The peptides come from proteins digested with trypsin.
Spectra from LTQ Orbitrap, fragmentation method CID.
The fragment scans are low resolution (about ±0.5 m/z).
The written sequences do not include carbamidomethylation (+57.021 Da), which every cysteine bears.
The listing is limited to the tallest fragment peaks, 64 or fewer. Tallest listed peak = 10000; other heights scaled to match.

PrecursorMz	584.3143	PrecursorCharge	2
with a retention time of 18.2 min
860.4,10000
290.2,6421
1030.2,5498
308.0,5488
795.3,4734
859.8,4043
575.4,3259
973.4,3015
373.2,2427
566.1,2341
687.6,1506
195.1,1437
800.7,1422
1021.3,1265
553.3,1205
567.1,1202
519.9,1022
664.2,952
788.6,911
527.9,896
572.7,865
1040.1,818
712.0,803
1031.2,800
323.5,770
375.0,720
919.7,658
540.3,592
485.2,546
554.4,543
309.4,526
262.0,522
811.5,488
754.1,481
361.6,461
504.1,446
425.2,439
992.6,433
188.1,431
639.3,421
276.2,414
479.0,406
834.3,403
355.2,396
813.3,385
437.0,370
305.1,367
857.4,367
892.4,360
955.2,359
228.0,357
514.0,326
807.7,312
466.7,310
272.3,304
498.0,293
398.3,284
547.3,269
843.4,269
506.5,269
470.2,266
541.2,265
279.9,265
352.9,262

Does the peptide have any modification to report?
No modification to report.

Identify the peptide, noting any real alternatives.
HGLPVYQPEK
Match confidence: confident

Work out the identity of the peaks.
y2+ 276.2, y3+ 373.2, y5+ 664.2, y7+ 860.4, y8+ 973.4, y9+ 1030.2, b2+ 195.1, b3+ 308.0, b5+ 504.1, b7+ 795.3, b8+ 892.4, b9+ 1021.3, y7-NH3+ 843.4, b3-H2O+ 290.2, precursor-H2O++ 575.4, y9+ isotope 1031.2

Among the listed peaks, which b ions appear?
b2, b3, b5, b7, b8 and b9.